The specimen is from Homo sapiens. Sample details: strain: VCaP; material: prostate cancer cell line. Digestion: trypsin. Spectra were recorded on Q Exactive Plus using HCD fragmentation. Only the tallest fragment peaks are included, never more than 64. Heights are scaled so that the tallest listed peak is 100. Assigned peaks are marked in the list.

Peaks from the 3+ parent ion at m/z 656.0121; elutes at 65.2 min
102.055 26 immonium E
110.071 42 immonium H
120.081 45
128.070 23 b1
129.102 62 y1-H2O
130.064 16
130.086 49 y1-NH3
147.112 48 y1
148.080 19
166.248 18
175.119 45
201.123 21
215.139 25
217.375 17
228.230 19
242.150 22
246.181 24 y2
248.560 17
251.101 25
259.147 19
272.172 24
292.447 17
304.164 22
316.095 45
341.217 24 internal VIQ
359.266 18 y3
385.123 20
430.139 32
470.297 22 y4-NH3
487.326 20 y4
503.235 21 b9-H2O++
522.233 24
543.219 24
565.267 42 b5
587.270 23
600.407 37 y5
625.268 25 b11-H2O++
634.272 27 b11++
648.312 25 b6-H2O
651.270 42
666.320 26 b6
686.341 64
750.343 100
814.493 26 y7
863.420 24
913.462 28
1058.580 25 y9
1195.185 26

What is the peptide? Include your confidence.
{"(+27.99)-VGKDHTLEDEDVIQIVK": "85%", "something else": "15%"}

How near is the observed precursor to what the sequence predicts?
Theoretical m/z = 656.0091, thus error = +4.6 ppm.

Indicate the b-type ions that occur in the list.
b1, b5, b6 and b11.

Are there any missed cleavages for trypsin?
1, after K3.